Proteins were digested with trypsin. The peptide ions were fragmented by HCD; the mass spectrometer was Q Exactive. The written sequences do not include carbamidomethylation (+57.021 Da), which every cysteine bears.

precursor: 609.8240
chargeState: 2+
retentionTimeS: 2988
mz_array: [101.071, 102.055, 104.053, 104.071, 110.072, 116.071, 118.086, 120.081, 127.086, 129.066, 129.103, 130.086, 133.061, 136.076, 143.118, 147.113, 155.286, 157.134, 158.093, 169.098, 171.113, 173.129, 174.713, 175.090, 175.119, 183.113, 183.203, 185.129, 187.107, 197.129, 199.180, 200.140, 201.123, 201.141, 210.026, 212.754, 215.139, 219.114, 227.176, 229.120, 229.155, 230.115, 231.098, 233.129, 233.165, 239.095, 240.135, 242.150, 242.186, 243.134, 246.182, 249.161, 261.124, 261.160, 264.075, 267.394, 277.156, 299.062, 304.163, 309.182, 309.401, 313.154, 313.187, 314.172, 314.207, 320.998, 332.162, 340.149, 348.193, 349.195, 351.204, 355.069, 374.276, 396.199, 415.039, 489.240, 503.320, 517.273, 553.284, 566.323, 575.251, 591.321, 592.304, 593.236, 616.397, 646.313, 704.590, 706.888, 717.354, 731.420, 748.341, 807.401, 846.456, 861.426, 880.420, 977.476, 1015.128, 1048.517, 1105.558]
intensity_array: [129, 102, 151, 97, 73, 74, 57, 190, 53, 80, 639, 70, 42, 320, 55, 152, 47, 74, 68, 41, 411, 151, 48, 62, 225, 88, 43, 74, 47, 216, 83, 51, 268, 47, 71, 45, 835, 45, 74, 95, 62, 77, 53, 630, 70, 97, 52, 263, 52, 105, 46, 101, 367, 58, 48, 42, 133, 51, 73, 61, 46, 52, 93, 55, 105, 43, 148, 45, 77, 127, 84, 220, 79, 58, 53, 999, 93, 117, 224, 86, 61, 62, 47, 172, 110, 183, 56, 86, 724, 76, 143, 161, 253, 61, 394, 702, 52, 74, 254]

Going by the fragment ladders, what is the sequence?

Precursor m/z 609.8240, charge 2+, neutral mass 1217.633 Da.

y series, read from the C-terminus, beginning at water plus a proton (19.018):
y1 147.113: +128.095 = K
y2 246.182: +99.069 = V
y3 374.276: +128.094 = K
y4 503.320: +129.044 = E
y5 616.397: +113.077 = L/I
y6 731.420: +115.023 = D
y7 846.456: +115.036 = D
y9 1048.517: +202.061 = maybe A + M, or D + S; order not shown
y10 1105.558: +57.041 = G
From the last y ion to the intact peptide (MH+): 113.08 = L/I

b series, N-terminal residue first, counted from a proton (1.007):
b2 171.113: +170.106 = maybe A + V, or G + L/I; order not shown
b3 242.150: +71.037 = A

Across the two ladders, b 242.150 to the complement of y 846.456: 131.04 = M

The match is IGAMDDIEKVK (calculated mass 1217.633 Da). The mass differences alone cannot distinguish L from I.

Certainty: high, 99%
Fragment matches: 129.10 [y(1)-H2O]; 171.11 [b(2)]; 242.15 [b(3)]; 1105.56 [y(10)]; 846.46 [y(7)]; 553.28 [y(10) 2+]; 147.11 [y(1)]; 104.05 [M immonium]; 616.40 [y(5)]; 102.06 [E immonium]; 503.32 [y(4)]; 374.28 [y(3)]; 731.42 [y(6)]; 1048.52 [y(9)]; 130.09 [y(1)-NH3]; 229.16 [y(2)-NH3]; 143.12 [a(2)]; 246.18 [y(2)]
Looks chimeric with: EIPYAENVER/2 at m/z 610.30, with 175.12 [y(1)]; 243.13 [b(2)]; 304.16 [y(2)]; 517.27 [y(4)]; 646.31 [y(5)]; 717.35 [y(6)]; 880.42 [y(7)]